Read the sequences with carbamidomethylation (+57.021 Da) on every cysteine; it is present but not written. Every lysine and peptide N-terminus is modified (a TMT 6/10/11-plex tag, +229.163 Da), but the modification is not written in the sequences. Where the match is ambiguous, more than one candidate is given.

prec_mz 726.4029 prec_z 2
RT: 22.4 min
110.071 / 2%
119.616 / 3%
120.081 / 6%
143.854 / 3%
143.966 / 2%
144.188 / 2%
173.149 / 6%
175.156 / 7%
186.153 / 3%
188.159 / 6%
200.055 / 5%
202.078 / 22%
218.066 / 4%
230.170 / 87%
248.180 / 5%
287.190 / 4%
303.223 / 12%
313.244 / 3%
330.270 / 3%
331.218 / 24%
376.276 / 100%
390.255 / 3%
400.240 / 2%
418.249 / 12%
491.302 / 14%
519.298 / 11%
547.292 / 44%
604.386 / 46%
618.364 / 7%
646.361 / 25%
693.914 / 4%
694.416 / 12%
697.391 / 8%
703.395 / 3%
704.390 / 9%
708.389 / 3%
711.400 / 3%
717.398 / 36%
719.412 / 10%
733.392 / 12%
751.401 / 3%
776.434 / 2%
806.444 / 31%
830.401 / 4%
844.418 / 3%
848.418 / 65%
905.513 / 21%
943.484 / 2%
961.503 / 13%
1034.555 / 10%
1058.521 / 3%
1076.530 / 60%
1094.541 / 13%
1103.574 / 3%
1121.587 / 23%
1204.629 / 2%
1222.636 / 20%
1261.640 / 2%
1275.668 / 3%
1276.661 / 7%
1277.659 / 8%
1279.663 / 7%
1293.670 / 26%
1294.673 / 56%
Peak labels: 376.28: y1; 491.30: y2; 604.39: y3; 719.41: y4; 806.44: y5; 905.51: y6; 1034.56: y7; 1121.59: y8; 331.22: b1; 418.25: b2; 547.29: b3; 646.36: b4; 733.39: b5; 848.42: b6; 961.50: b7; 1076.53: b8; 1103.57: y8-H2O; 400.24: b2-H2O; 830.40: b6-H2O; 943.48: b7-H2O; 1058.52: b8-H2O; 303.22: a1; 390.26: a2; 519.30: a3; 618.36: a4; 717.40: prec-H2O 2+; 230.17: tag ion
Interpretation: TSEVSDLDK
Chance of being right: 0.99
Not ruled out: n/a
Mods: only the fixed ones
Chemical formula: C56[13C]8H108N12[15N]2O23
Calculated mass: 1450.7921 Da
Error: -0.6 ppm
Bonds covered: 8 of 8
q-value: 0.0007
Observed mass: 1450.791 Da

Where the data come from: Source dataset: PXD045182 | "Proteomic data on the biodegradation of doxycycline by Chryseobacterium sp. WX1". The sample was obtained from Chryseobacterium sp. P567. Experimental condition: strain: WX1; material: cells; time: 24 h; medium: doxycycline degradation medium. Protease: trypsin. Note that the data were acquired on Orbitrap Exploris 480 with HCD fragmentation.